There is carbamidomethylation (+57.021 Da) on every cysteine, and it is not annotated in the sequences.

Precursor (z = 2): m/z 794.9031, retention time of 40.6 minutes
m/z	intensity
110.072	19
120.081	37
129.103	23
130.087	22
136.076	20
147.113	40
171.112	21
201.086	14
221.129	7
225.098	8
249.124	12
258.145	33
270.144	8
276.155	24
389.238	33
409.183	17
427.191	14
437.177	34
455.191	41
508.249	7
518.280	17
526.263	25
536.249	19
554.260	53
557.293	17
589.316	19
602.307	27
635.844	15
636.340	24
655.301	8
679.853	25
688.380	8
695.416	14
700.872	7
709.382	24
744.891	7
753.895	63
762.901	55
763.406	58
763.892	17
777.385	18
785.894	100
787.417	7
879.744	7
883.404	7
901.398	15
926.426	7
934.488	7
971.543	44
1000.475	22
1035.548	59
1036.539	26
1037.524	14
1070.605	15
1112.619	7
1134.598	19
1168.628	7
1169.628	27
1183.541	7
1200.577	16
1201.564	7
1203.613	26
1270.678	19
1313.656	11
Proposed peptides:
1. ETSHVTM[+15.9949]VVAELEK - 0.99
Formula: C67H113N17O25S
Theoretical neutral mass: 1587.7814 Da
Intensity explained: 66%
Bonds covered: 11 of 13
Protein: E3 ubiquitin-protein transferase MAEA (MAEA, Q7L5Y9)
Organism: Homo sapiens
Residues the ladder does not order: E1-T2, M7-V8
What each peak is:
mz,ion
785.894,precursor-H2O 2+
1035.548,y(9)
763.406,precursor-CH4SO 2+ isotope
762.901,precursor-CH4SO 2+
554.260,b(5)
971.543,y(9)-CH4SO
455.191,b(4)
147.113,y(1)
437.177,b(4)-H2O
258.145,y(2)-H2O
389.238,y(3)
679.853,y(12) 2+
526.263,a(5)
636.340,y(11) 2+
276.155,y(2)
129.103,y(1)-H2O
1000.475,b(9)
130.087,y(1)-NH3
171.112,int. VA
110.072,H immonium
1134.598,y(10)
589.316,y(5)
536.249,b(5)-H2O
518.280,y(4)
1200.577,b(11)
1070.605,y(10)-CH4SO
901.398,b(8)
427.191,a(4)
201.086,int. AE
1313.656,b(12)
688.380,y(6)
225.098,int. SH
655.301,b(6)
883.404,b(8)-H2O
934.488,y(8)

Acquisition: Origin (species): Homo sapiens. Digest: trypsin. Peptides were fragmented with HCD.